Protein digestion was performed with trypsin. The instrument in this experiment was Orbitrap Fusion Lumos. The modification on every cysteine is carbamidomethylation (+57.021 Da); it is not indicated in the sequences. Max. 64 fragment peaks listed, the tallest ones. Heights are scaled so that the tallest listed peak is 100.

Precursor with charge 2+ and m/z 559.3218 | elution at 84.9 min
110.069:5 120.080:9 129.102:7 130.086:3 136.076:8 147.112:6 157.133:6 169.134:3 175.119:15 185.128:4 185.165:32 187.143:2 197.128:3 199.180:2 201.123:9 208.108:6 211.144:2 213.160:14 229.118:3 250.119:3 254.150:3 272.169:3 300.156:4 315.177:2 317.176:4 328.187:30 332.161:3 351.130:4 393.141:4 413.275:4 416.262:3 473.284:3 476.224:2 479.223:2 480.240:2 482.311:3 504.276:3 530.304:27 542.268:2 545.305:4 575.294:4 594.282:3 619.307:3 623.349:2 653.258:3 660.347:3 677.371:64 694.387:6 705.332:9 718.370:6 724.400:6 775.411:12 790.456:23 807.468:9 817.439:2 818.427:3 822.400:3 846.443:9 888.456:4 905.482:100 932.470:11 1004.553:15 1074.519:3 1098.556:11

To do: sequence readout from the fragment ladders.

The neutral mass calculated from the precursor m/z 559.3218 and charge 2+ is 1116.629 Da.

y ladder from the C-terminus, baseline water + proton = 19.018:
y1 175.119: +156.101 = R
y3 416.262: +241.143 = a mass that would fit L/I + Q
y4 473.284: +57.022 = G
y5 530.304: +57.020 = G
y6 677.371: +147.067 = F
y7 790.456: +113.085 = L/I
y8 905.482: +115.026 = D
y9 1004.553: +99.071 = V
Interval from the last y ion to the full peptide (MH+): 113.08 = L/I

Series: b; read from: N-terminus; start: a proton (1.007):
b2 213.160: +212.153 = a mass that would fit L/I + V
b3 328.187: +115.027 = D

Combined: LVDLFGG[gap 241.143]R. These steps give only the mass of each gap. Leu and Ile weigh the same, so both are written L.

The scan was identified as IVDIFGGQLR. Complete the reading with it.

Gap 241.143 -> QL (241.143)
Calculated mass 1116.629 Da; observed 1116.629 Da.

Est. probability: 0.99
Ions assigned: 120.080 imm F | 175.119 y_1 | 185.165 a_2 | 201.123 internal DI-CO | 213.160 b_2 | 229.118 internal DI | 328.187 b_3 | 416.262 y_3 | 473.284 y_4 | 530.304 y_5 | 660.347 y_6-NH3 | 677.371 y_6 | 790.456 y_7 | 888.456 y_8-NH3 | 905.482 y_8 | 1004.553 y_9